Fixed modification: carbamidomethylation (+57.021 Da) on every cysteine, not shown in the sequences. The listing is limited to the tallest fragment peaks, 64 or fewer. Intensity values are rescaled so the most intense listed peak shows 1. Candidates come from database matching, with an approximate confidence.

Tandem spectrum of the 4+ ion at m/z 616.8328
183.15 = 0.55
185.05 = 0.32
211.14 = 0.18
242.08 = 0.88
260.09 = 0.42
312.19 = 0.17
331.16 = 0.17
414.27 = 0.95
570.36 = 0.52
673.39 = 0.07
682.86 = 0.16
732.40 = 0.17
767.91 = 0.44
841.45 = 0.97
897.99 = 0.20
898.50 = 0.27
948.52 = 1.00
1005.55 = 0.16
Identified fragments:
y17++ 948.52
y15++ 841.45
b3-H2O 242.08
int PL-CO 183.15
y14++ 767.91
b3 260.09
b2-H2O 185.05
y16++ isotope 898.50
y16++ 897.99
int PL 211.14
y13++ 732.40
int PLT 312.19
y12++ 682.86
Candidate: DSGVPLTIFAVAMAAQRHPDVIR
Probability: 90%
Also possible: none close
Mods: none
Formula: C109H178N32O31S
Calculated monoisotopic mass: 2463.3056 Da
Mass error: -1.4 ppm
Intensity explained: 75%
Cleavages seen: 7 of 22
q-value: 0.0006
Protein match: Allantoinase (puuE, Q88F13)
Species: Pseudomonas putida
Measured neutral mass: 2463.302 Da
Order taken from the database: D1-G3, V4-L6, A12-R23

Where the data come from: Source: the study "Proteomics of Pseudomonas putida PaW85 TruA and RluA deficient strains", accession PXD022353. Species: Pseudomonas putida KT2440. Recorded for this sample: strain: PaW85 (KT2440 isogenic); material: whole cells; genotype: rluA deletion; medium: M9 glucose + casamino acids; time: mid-log phase. Digestion was done with trypsin. MS instrument: LTQ Orbitrap XL.